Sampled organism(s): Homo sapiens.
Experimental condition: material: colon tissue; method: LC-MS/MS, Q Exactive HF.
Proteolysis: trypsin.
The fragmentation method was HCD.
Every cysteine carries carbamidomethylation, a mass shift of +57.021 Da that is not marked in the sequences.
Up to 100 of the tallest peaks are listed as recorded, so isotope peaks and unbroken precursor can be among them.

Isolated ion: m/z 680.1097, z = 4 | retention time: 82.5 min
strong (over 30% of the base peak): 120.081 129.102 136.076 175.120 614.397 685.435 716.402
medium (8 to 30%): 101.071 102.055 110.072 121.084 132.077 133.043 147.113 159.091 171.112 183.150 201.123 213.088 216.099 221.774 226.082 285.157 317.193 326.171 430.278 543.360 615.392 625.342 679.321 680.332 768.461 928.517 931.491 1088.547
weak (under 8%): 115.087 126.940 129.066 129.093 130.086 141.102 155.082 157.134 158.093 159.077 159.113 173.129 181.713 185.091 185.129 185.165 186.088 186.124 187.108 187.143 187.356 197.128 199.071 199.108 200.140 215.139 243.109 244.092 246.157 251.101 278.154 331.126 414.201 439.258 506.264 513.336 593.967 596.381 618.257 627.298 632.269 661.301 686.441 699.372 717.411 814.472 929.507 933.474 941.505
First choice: KLASLTPGFSGADVANVCNEAALIAAR selected as M+1
Chance of being right: 90%
Close rivals: none
Modifications: only the fixed ones
Molecular formula: C117H194N34O38S
Explained intensity: 41%
From protein: Mitochondrial inner membrane m-AAA protease component AFG3L2 (AFG3L2, Q9Y4W6)
Taxon: Homo sapiens
Order not shown by the fragments: K1-L5, P7-G8, F9-V17
Peak assignments: 175.120 = y1; 246.157 = y2; 317.193 = y3; 430.278 = y4; 543.360 = y5; 685.435 = y7; 814.472 = y8; 928.517 = y9; 1088.547 = y10; 513.336 = b5; 614.397 = b6; 768.461 = b8; 158.093 = y1-NH3; 596.381 = b6-H2O; 699.372 = b15-H2O^2; 216.099 = internal SGA; 244.092 = internal GAD; 285.157 = internal VAN; 331.126 = internal SGAD; 102.055 = imm. E; 120.081 = imm. F; 133.043 = imm. C(cam); 121.084 = imm. F 13C; 686.441 = y7 13C